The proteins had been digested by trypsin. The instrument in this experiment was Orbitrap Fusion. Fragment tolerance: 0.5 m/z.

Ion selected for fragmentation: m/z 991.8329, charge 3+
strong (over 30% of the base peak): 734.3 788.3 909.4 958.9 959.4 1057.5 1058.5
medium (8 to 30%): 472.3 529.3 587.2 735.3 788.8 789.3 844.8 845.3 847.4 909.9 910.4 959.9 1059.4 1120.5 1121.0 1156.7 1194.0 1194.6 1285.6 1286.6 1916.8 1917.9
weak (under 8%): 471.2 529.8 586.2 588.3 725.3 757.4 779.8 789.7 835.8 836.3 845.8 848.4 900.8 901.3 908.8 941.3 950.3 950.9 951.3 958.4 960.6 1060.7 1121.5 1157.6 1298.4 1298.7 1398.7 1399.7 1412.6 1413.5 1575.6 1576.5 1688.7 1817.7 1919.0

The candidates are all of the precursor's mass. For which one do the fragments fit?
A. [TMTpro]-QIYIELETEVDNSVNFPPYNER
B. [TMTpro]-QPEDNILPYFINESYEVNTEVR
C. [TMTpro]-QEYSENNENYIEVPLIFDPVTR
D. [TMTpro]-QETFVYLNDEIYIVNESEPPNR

C, namely [TMTpro]-QEYSENNENYIEVPLIFDPVTR.

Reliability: very high
Ion assignments: y_4 at 472.3 | y_9^2 at 529.3 | y_5 at 587.2 | y_5 13C at 588.3 | b_3 at 725.3 | y_6 at 734.3 | y_6 13C at 735.3 | b_10^2 at 788.3 | b_11-18^2 at 835.8 | b_11^2 at 844.8 | y_7 at 847.4 | y_7 13C at 848.4 | b_12^2 at 909.4 | b_5 at 941.3 | b_13^2 at 958.9 | y_9 at 1057.5 | y_9 13C at 1058.5 | b_16^2 at 1121.0 | y_10 at 1156.7 | y_10 13C at 1157.6 | b_17^2 at 1194.0 | y_11 at 1285.6 | y_11 13C at 1286.6 | b_8 at 1298.7 | y_12 at 1398.7 | y_12 13C at 1399.7 | b_9 at 1412.6 | b_9 13C at 1413.5 | b_10 at 1575.6 | b_10 13C at 1576.5 | b_11 at 1688.7 | b_12 at 1817.7 | b_13 at 1916.8 | b_13 13C at 1917.9